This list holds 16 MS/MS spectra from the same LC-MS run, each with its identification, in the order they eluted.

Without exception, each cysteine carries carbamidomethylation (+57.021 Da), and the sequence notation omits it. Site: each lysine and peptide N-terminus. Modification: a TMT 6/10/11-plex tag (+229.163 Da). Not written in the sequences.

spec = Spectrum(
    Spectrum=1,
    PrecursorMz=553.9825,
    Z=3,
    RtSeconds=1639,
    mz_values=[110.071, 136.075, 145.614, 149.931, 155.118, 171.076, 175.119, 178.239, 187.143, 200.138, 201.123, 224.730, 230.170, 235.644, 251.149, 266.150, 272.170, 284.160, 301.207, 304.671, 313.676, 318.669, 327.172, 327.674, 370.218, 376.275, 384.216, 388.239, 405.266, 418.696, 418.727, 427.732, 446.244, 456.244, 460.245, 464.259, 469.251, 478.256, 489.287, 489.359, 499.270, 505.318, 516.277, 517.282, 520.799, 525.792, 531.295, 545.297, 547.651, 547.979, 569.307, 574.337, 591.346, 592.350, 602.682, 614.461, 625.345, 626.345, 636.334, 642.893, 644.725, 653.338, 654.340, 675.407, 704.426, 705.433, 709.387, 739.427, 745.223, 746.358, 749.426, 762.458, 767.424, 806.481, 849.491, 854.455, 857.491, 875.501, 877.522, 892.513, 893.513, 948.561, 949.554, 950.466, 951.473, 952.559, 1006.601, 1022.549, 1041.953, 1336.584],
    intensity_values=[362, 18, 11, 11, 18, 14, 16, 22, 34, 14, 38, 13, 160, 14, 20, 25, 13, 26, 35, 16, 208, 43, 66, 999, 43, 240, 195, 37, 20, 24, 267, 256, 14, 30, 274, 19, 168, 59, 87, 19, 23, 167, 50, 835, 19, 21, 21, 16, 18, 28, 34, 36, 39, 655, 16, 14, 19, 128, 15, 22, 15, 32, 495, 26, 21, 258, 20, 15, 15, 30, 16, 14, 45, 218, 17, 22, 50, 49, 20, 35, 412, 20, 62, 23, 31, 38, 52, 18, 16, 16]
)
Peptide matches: {"ASEHLSTLSEK": "99%"}
Mods: only the fixed ones | Chemical formula: C66[13C]8H124N16[15N]2O24 | Explained intensity: 79% | Neutral mass: 1658.926 Da | Residues the ladder does not order: none
Fragment ions:
327.674 → b4++
517.282 → b3
592.350 → y3
654.340 → b4
893.513 → y6
110.071 → H immonium
418.727 → b6-H2O++
705.433 → y4
427.732 → b6++
376.275 → y1
806.481 → y5
384.216 → b5++
469.251 → b7-H2O++
505.318 → y2
230.170 → whole tag
626.345 → a4
489.287 → a3
478.256 → b7++
1006.601 → y7
875.501 → y6-H2O
767.424 → b5
318.669 → b4-H2O++
201.123 → internal-LS
388.239 → b2
574.337 → y3-H2O
301.207 → b1
569.307 → b9-H2O++
547.979 → precursor-H2O+++
499.270 → b3-H2O
854.455 → b6
525.792 → b8-H2O++
251.149 → internal-HL
739.427 → a5
636.334 → b4-H2O

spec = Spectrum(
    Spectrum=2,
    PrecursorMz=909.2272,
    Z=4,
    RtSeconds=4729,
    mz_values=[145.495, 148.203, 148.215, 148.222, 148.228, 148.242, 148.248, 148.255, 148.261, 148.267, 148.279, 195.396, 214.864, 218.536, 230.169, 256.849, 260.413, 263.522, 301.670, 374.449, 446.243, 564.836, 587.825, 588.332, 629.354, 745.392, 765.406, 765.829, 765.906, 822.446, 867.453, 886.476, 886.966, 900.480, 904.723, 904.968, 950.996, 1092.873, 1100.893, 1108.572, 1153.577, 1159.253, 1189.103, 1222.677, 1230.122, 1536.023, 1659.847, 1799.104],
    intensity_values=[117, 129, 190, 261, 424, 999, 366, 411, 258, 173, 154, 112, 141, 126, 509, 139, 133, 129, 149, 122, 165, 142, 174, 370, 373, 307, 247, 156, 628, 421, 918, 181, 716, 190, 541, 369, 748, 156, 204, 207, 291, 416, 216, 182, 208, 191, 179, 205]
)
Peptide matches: {"SEPVKEEGSELEQPFAQDTSSVGPDRK": "90%"}
Mods: only the fixed ones | Chemical formula: C148[13C]12H256N37[15N]3O55 | Explained intensity: 48% | Neutral mass: 3632.880 Da | Residues the ladder does not order: S1-E2, P3-E6, G8-E10, P14-F15, Q17-D18, T19-K27
Fragment ions:
867.453 → y14++
950.996 → b13++
886.966 → b12++
765.906 → b10++
904.723 → precursor-H2O++++
230.169 → whole tag
822.446 → b11++
629.354 → b7++
588.332 → y9++
904.968 → precursor-NH3++++
745.392 → y12++
1189.103 → y20++
1230.122 → b18++
1108.572 → b16++
446.243 → b2
564.836 → b6++

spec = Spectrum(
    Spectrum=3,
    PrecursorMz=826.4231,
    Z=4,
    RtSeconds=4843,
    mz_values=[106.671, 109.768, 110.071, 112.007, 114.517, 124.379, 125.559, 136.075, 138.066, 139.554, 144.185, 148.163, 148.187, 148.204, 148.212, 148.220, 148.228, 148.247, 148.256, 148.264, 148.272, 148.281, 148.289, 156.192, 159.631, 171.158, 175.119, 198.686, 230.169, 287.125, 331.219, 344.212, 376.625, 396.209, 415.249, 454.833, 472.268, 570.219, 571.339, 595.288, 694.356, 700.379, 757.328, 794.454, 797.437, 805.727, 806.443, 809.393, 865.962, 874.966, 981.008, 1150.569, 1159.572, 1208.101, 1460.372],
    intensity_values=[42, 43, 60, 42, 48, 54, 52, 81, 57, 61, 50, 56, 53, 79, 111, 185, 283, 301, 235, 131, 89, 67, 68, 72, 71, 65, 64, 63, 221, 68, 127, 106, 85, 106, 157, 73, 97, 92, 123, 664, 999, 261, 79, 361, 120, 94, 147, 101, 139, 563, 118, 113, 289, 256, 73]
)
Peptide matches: {"SYDVPPPPMEPDHPFYSNISKDRR": "90%"}
Mods: only the fixed ones | Chemical formula: C143[13C]8H226N36[15N]2O43S | Explained intensity: 51% | Neutral mass: 3301.663 Da | Residues the ladder does not order: S1-D3, P8-E10, P11-D12, P14-D22
Fragment ions:
694.356 → b4
595.288 → b3
874.966 → y12++
1159.572 → y17++
1208.101 → y18++
230.169 → whole tag
806.443 → y11++
865.962 → y12-H2O++
331.219 → y2
797.437 → y11-H2O++
981.008 → y14++
1150.569 → y17-H2O++
805.727 → y18+++
570.219 → internal-PMEPD
136.075 → Y immonium
757.328 → internal-PDHPFY
175.119 → y1
110.071 → H immonium

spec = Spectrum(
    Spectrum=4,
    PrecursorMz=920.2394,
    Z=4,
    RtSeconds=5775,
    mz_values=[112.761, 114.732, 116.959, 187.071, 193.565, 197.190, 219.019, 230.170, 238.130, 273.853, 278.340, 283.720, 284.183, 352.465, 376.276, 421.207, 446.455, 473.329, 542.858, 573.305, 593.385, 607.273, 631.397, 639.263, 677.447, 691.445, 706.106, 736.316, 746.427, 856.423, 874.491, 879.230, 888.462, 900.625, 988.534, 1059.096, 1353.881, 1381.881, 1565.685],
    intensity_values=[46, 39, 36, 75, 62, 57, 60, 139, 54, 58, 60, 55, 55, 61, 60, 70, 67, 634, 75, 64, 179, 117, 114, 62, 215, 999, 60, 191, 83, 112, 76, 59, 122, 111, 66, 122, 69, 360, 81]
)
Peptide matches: {"SILKPSTPVPPPEGEEVGEGSEEQDGTPK": "90%"}
Mods: only the fixed ones | Chemical formula: C152[13C]12H264N35[15N]3O56 | Explained intensity: 67% | Neutral mass: 3676.928 Da | Residues the ladder does not order: S1-K4, P5-S6, P8-V9, P10-E16, V17-E23, G26-T27
Fragment ions:
691.445 → b9++
473.329 → y2
1381.881 → b9
593.385 → b7++
230.170 → whole tag
1059.096 → b16++
607.273 → internal-PPPEGE
631.397 → y4
900.625 → b4
746.427 → y5
874.491 → y6
187.071 → internal-EG
542.858 → b6++
421.207 → internal-PPPE
1353.881 → a9
639.263 → internal-PPEGEE
376.276 → y1

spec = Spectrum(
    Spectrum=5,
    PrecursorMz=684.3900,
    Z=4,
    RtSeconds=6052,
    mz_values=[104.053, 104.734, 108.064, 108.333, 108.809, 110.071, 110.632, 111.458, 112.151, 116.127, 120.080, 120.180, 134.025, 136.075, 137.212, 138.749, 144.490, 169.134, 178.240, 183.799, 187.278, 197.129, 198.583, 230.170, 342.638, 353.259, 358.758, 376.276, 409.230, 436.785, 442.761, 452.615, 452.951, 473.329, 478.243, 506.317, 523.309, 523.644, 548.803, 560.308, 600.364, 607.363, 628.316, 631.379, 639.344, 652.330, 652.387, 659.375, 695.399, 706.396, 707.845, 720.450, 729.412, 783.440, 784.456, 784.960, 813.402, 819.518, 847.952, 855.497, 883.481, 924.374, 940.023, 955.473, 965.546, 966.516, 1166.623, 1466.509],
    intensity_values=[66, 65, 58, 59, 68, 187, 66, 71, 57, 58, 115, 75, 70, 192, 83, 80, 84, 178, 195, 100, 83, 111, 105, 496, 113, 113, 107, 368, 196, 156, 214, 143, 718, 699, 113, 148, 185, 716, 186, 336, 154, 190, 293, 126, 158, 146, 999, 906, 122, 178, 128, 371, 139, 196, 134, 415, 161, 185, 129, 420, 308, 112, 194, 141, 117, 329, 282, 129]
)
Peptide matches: {"LYTLVMTDPDAPSRKDPK": "90%"}
Mods: only the fixed ones | Chemical formula: C114[13C]12H207N26[15N]3O35S | Explained intensity: 35% | Neutral mass: 2733.531 Da | Residues the ladder does not order: L1-Y2, M6-D8, P9-D10, A11-D16
Fragment ions:
452.951 → y8+++
523.644 → y10+++
473.329 → y2
230.170 → whole tag
784.960 → y10++
720.450 → b4
376.276 → y1
1166.623 → b8
136.075 → Y immonium
607.363 → b3
819.518 → b5
639.344 → y13+++
506.317 → b2
104.053 → M immonium

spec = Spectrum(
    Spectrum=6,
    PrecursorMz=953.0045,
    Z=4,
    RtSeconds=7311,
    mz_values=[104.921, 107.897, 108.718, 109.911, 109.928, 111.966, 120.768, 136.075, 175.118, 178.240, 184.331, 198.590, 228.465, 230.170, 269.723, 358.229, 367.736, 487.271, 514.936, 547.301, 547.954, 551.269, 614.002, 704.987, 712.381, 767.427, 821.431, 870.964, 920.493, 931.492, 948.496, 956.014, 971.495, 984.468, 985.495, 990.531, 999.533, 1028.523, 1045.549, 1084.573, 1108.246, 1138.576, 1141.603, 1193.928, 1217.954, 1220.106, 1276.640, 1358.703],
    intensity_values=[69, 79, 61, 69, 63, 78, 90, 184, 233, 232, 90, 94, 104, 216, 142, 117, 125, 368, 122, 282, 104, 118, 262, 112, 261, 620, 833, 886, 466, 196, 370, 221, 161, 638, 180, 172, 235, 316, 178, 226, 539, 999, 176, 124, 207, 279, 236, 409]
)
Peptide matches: {"QEPQPQRPPPAADVVASYDYLVIGGGSGGLASARR": "90%"}
Mods: only the fixed ones | Chemical formula: C164[13C]4H267N48[15N]O52 | Explained intensity: 74% | Neutral mass: 3807.989 Da | Residues the ladder does not order: P3-Q4, P5-R7, P8-D13, Y18-D19, V22-I23, G24-R34
Fragment ions:
1138.576 → b19++
870.964 → b14++
821.431 → b13++
767.427 → y16++
1108.246 → y33+++
920.493 → b15++
1358.703 → y28++
948.496 → precursor-H2O++++
487.271 → b2
1028.523 → y12-NH3
547.301 → b7++
1220.106 → b20++
712.381 → b4
1276.640 → b21++
999.533 → b17++
175.118 → y1
1084.573 → y22++
956.014 → b16++
230.170 → whole tag
136.075 → Y immonium
985.495 → y20++
1045.549 → y12
1141.603 → y13-NH3
990.531 → b17-H2O++
971.495 → y11-NH3
358.229 → b1

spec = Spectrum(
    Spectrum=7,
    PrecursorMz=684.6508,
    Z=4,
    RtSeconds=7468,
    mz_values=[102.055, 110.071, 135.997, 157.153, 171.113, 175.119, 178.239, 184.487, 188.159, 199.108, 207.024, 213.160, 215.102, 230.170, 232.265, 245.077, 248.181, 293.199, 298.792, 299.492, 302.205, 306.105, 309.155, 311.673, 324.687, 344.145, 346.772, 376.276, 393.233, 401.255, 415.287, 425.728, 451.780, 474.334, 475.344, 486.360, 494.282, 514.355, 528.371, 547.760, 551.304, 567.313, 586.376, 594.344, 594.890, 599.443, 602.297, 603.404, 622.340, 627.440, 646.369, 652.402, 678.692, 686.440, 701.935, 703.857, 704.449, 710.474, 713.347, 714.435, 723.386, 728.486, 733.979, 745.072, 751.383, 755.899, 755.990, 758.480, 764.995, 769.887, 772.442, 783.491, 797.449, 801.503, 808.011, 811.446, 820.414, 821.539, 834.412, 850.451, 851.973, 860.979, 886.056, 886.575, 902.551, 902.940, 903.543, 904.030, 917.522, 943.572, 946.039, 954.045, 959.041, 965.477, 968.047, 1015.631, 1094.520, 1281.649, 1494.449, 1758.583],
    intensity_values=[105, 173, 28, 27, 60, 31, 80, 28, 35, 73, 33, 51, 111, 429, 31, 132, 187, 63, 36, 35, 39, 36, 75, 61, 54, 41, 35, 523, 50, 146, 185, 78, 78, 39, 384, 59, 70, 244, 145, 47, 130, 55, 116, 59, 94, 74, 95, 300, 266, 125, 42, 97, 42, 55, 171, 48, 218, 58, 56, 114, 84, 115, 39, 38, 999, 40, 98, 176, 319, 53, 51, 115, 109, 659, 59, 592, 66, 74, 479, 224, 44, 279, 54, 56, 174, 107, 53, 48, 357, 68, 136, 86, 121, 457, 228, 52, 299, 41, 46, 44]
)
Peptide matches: {"YTGAEVDELGKVLTPTQVK": "99%"}
Mods: only the fixed ones | Chemical formula: C115[13C]12H210N25[15N]3O37 | Explained intensity: 70% | Neutral mass: 2734.574 Da | Residues the ladder does not order: G10-K11
Fragment ions:
751.383 → b5
801.503 → y5
811.446 → b11++
376.276 → y1
965.477 → b7
230.170 → whole tag
475.344 → y2
917.522 → b13++
764.995 → y10++
603.404 → y3
1094.520 → b8
860.979 → b12++
622.340 → b4
514.355 → internal-GKV
968.047 → b14++
850.451 → b6
704.449 → y4
415.287 → internal-GK
902.551 → y6
401.255 → y5++
528.371 → internal-LGK
245.077 → internal-DE
551.304 → b3
627.440 → internal-LGKV
959.041 → b14-H2O++
586.376 → y3-NH3
783.491 → y5-H2O
215.102 → internal-VD
102.055 → E immonium
755.990 → y10-H2O++
723.386 → a5
451.780 → y6++
821.539 → y11++
199.108 → internal-TP
494.282 → b2
943.572 → y13++
171.113 → internal-LG
594.344 → a4
686.440 → y4-H2O
886.056 → y12++
1015.631 → y7
213.160 → internal-VL
393.233 → b1
851.973 → b12-H2O++
344.145 → internal-EVD
302.205 → y3++

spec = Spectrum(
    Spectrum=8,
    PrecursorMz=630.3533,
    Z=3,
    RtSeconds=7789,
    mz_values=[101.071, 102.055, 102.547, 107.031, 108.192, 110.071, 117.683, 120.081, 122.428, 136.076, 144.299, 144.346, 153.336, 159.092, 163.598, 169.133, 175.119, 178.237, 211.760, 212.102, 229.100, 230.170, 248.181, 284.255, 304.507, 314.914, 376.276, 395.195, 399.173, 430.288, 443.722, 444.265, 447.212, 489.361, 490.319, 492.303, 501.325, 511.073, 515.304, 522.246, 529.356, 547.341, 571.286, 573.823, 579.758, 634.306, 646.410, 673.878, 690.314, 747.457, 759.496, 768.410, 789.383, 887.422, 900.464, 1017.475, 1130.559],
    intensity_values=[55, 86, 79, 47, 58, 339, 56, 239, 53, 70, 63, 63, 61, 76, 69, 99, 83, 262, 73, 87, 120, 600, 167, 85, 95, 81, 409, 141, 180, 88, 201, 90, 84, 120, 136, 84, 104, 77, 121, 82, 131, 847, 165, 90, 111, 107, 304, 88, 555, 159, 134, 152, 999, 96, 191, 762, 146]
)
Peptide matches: {"DTEDVPMILVGNK": "99%"}
Mods: only the fixed ones | Chemical formula: C77[13C]8H143N17[15N]2O26S | Explained intensity: 50% | Neutral mass: 1888.038 Da | Residues the ladder does not order: D1-D4, P6-M7
Fragment ions:
789.383 → b5
547.341 → y3
1017.475 → b7
230.170 → whole tag
690.314 → b4
376.276 → y1
646.410 → y4
1130.559 → b8
490.319 → y2
759.496 → y5
229.100 → internal-PM
102.055 → E immonium

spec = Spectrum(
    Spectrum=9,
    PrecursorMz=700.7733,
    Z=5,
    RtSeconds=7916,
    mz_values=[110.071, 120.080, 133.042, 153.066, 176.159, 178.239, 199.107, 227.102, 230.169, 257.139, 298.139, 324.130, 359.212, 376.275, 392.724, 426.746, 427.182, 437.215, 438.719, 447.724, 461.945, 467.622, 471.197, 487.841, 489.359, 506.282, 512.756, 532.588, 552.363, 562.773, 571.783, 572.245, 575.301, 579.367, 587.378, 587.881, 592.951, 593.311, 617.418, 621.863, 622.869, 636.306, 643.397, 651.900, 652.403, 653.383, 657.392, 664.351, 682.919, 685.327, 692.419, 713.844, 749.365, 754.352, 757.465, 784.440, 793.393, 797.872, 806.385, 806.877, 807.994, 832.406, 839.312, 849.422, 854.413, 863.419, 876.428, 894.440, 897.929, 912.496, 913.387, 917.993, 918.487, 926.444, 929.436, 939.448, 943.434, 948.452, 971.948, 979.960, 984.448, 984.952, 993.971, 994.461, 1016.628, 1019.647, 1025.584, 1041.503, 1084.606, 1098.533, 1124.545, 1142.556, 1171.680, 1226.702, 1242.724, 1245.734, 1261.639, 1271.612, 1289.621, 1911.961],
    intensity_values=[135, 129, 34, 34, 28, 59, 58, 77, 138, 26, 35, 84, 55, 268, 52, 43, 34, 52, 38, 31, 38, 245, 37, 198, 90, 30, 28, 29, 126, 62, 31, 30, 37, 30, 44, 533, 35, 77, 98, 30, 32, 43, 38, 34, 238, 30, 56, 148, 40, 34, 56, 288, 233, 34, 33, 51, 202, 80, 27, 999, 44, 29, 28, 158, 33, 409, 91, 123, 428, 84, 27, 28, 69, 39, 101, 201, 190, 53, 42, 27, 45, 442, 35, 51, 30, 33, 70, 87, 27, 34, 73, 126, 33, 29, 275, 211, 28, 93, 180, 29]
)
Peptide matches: {"EFSAETFTFHADLCTLPEAEKQIK": "99%"}
Mods: only the fixed ones | Chemical formula: C150[13C]12H250N33[15N]3O47S | Explained intensity: 69% | Neutral mass: 3498.830 Da | Residues the ladder does not order: none
Fragment ions:
806.877 → b12++
587.881 → y6++
984.952 → b15-H2O++
863.419 → b13++
713.844 → b10++
376.275 → y1
467.622 → y8+++
652.403 → y7++
749.365 → b11++
793.393 → b5
487.841 → y4++
943.434 → b14++
1289.621 → b9
664.351 → b4
230.169 → whole tag
110.071 → H immonium
120.080 → F immonium
1142.556 → b8
552.363 → y5++
894.440 → b6
617.418 → y3
1271.612 → b9-H2O
876.428 → b6-H2O
489.359 → y2
1041.503 → b7
912.496 → internal-PEAEKQ
324.130 → internal-HAD
797.872 → b12-H2O++
227.102 → internal-PE
593.311 → b3
1124.545 → b8-H2O
199.107 → internal-PE-CO
692.419 → y8-NH3++
359.212 → b1
437.215 → internal-HADL
784.440 → internal-PEAEK
807.994 → y10++
643.397 → y7-H2O++
575.301 → b3-H2O
471.197 → internal-FHAD
298.139 → internal-PEA
427.182 → internal-PEAE
133.042 → C(cam) immonium
854.413 → b13-H2O++
757.465 → y9++
506.282 → b2
579.367 → y6-NH3++

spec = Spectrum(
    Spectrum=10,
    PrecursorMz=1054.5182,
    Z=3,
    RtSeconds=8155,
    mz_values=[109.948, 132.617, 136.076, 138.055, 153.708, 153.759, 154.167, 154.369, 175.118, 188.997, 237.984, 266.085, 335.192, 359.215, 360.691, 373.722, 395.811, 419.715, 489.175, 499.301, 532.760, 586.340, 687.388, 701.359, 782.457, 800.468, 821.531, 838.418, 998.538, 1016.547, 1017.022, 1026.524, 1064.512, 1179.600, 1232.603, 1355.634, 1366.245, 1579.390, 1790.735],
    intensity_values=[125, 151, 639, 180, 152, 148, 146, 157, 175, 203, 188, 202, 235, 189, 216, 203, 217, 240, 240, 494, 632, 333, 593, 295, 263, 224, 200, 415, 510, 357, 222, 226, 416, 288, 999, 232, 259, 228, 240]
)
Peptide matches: {"EVGATIESYISYCGGLPAPEHSDNPLR": "90%"}
Mods: only the fixed ones | Chemical formula: C135[13C]4H214N35[15N]O46S | Explained intensity: 62% | Neutral mass: 3160.533 Da | Residues the ladder does not order: V2-A4, E7-S8, I10-L16, P17-A18, P19-E20, S22-D23, N24-L26
Fragment ions:
1232.603 → y11
136.076 → Y immonium
532.760 → y9++
687.388 → b5
998.538 → b8-H2O
499.301 → y4
1064.512 → y9
838.418 → y7
1016.547 → b8
586.340 → b4
701.359 → y6
1179.600 → b9
782.457 → b6-H2O
419.715 → y7++
800.468 → b6
359.215 → b1
175.118 → y1

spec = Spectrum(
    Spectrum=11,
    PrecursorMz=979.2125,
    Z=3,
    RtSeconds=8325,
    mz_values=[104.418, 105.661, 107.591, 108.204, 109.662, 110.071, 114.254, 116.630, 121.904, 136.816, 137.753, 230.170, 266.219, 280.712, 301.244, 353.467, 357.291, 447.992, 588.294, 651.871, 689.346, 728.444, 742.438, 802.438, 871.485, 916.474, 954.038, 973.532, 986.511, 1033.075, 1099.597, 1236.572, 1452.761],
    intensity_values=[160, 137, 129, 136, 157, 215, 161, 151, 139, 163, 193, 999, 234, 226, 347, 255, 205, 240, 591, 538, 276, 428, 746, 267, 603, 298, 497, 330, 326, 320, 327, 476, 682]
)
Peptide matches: {"VMDNLNLPKPQQIDIAVPANMR": "90%"}
Mods: only the fixed ones | Chemical formula: C123[13C]8H221N33[15N]2O36S2 | Explained intensity: 60% | Neutral mass: 2934.616 Da | Residues the ladder does not order: V1-N4, P8-K9, P10-Q12, I15-V17, P18-R22
Fragment ions:
230.170 → whole tag
742.438 → b9++
1452.761 → y13
871.485 → y8
588.294 → y5
954.038 → y15++
301.244 → a1
973.532 → precursor-NH3+++
1099.597 → y10
986.511 → y9
1033.075 → b14++
916.474 → b6
689.346 → b4
802.438 → b5

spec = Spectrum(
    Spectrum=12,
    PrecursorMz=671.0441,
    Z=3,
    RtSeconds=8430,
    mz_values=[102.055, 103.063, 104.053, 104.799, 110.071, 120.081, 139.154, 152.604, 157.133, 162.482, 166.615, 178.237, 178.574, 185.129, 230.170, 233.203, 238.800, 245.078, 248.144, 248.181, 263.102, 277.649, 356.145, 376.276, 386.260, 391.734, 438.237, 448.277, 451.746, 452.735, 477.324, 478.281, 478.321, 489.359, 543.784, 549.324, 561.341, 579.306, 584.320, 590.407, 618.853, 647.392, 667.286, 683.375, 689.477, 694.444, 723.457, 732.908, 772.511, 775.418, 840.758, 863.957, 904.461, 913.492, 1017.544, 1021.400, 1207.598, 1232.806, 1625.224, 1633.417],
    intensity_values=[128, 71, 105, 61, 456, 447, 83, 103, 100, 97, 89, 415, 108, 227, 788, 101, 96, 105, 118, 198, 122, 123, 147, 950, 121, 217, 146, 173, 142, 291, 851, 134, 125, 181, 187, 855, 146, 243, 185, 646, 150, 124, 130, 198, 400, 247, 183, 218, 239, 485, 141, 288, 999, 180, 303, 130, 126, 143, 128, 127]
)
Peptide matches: {"TFAPEEISAM[Oxidation]VLTK": "99%"}
Mods: oxidation on M10 | Chemical formula: C85[13C]8H153N17[15N]2O27S | Explained intensity: 53% | Neutral mass: 2010.110 Da | Residues the ladder does not order: T1-F2, S8-M10
Fragment ions:
904.461 → b6
376.276 → y1
549.324 → b3
477.324 → y2
230.170 → whole tag
590.407 → y3
775.418 → b5
120.081 → F immonium
689.477 → y4
1017.544 → b7
772.511 → y5-CH4SO
683.375 → y10++
618.853 → y9++
356.145 → internal-PEE
478.281 → b2
102.055 → E immonium
104.053 → M immonium

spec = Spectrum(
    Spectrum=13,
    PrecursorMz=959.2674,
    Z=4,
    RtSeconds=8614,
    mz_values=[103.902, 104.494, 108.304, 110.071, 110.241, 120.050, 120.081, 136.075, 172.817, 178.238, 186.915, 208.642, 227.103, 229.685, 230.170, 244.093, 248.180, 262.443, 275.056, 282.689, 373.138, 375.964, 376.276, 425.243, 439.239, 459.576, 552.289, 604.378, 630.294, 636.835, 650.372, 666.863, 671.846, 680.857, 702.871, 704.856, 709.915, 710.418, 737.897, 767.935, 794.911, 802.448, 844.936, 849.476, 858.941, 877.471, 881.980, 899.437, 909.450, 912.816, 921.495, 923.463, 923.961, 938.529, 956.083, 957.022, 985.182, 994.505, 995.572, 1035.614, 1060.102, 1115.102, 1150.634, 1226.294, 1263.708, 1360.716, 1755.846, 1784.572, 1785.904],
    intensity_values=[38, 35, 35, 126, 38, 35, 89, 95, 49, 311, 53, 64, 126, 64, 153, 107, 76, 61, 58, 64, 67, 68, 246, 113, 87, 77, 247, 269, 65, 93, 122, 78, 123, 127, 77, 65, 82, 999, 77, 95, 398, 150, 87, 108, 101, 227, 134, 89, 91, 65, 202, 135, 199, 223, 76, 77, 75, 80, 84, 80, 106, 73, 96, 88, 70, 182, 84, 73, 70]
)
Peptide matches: {"RDNYVPEVSALDQEIIEVDPDTKEMLK": "90%"}
Mods: only the fixed ones | Chemical formula: C160[13C]12H280N37[15N]3O55S | Explained intensity: 55% | Neutral mass: 3833.040 Da | Residues the ladder does not order: R1-V5, P6-E7, V8-A10, L11-D12, E17-V18, P20-D21, T22-L26
Fragment ions:
710.418 → y8++
794.911 → b12++
604.378 → y6++
552.289 → b7++
376.276 → y1
877.471 → b5
938.529 → y12++
923.961 → b14++ isotope
1360.716 → b10
230.170 → whole tag
923.463 → b14++
881.980 → y11++
680.857 → b10++
227.103 → internal-PE
671.846 → b10-H2O++
425.243 → internal-VPEV
849.476 → a5
244.093 → internal-DQ
858.941 → b13++
136.075 → Y immonium
767.935 → y9++
439.239 → b5++
1115.102 → y15-NH3++
373.138 → internal-DQE

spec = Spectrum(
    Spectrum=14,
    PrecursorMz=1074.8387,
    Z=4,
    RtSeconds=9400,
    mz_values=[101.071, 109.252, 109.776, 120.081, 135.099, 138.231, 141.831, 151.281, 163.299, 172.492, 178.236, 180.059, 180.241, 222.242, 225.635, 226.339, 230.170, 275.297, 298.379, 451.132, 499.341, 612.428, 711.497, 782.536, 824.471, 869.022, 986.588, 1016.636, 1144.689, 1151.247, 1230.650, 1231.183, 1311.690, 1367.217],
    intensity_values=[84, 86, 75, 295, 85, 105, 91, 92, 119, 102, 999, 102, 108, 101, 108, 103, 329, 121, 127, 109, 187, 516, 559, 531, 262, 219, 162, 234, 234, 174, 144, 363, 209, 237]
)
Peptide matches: {"GLVLVAFSQYLQQCPFEDHVKLVNEVTEFAK": "90%"}
Mods: only the fixed ones | Chemical formula: C190[13C]12H314N43[15N]3O54S | Explained intensity: 46% | Neutral mass: 4295.326 Da | Residues the ladder does not order: G1-V3, F7-S8, Y10-D18, H19-V26, T27-K31
Fragment ions:
711.497 → b5
782.536 → b6
612.428 → b4
230.170 → whole tag
120.081 → F immonium
824.471 → y5
1016.636 → b8
1144.689 → b9
499.341 → b3
986.588 → y13++
101.071 → Q immonium

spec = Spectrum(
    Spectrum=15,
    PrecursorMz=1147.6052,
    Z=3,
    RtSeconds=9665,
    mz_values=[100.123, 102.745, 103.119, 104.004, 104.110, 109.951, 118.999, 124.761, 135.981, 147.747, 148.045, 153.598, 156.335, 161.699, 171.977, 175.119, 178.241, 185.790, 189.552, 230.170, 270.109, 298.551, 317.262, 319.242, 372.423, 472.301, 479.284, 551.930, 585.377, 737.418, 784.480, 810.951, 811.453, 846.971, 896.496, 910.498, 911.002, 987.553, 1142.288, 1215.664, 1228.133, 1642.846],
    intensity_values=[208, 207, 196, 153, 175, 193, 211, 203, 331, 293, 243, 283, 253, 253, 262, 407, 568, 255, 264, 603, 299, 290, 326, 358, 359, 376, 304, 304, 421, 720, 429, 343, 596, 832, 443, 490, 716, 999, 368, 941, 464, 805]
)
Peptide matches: {"LELAQYREVAAFAQFGSDLDAATQQLLSR": "90%"}
Mods: only the fixed ones | Chemical formula: C150[13C]4H243N40[15N]O48 | Explained intensity: 42% | Neutral mass: 3439.794 Da | Residues the ladder does not order: L1-E2, A4-Q5, Y6-A11, A13-Q14, F15-D18, L19-D20, A21-S28
Fragment ions:
987.553 → y9
1215.664 → y11
737.418 → b11++
911.002 → b14++ isotope
230.170 → whole tag
811.453 → b12++ isotope
910.498 → b14++
784.480 → b5
585.377 → b3
175.119 → y1
472.301 → b2
810.951 → b12++

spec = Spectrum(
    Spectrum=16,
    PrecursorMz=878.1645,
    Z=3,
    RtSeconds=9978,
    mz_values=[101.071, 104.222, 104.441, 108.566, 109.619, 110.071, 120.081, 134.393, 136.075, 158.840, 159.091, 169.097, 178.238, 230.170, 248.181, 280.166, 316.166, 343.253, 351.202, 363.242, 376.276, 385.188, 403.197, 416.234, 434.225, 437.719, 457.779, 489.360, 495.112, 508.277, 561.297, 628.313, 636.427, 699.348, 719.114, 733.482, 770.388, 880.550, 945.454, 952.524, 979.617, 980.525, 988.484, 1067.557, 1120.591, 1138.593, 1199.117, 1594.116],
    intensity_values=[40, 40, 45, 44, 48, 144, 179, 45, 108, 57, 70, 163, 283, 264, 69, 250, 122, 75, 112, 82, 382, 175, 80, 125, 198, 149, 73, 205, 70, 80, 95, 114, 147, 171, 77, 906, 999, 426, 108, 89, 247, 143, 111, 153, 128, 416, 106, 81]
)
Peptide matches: {"GEPDAAPLSAPAFSLVFPFLK": "99%"}
Mods: only the fixed ones | Chemical formula: C121[13C]8H196N24[15N]2O32 | Explained intensity: 66% | Neutral mass: 2631.472 Da | Residues the ladder does not order: G1-E2, P3-D4, P7-L8, P11-L15
Fragment ions:
770.388 → b6
733.482 → y4
880.550 → y5
1138.593 → b10
376.276 → y1
230.170 → whole tag
979.617 → y6
489.360 → y2
120.081 → F immonium
699.348 → b5
169.097 → internal-AP
1067.557 → b9
636.427 → y3
980.525 → b8
1120.591 → b10-H2O
416.234 → b2
316.166 → internal-PAF
628.313 → b4
952.524 → a8
403.197 → internal-PAFS

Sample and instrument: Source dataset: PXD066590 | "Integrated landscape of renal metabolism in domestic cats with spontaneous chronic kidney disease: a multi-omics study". The sample is from Felis catus. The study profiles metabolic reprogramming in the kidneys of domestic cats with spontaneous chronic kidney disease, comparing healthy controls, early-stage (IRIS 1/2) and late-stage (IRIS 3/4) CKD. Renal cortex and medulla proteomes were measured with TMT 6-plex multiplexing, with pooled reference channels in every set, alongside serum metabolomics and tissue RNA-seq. Sample details: material: kidney medulla. The proteins underwent trypsin digestion. Note that the instrument was Orbitrap Fusion Lumos.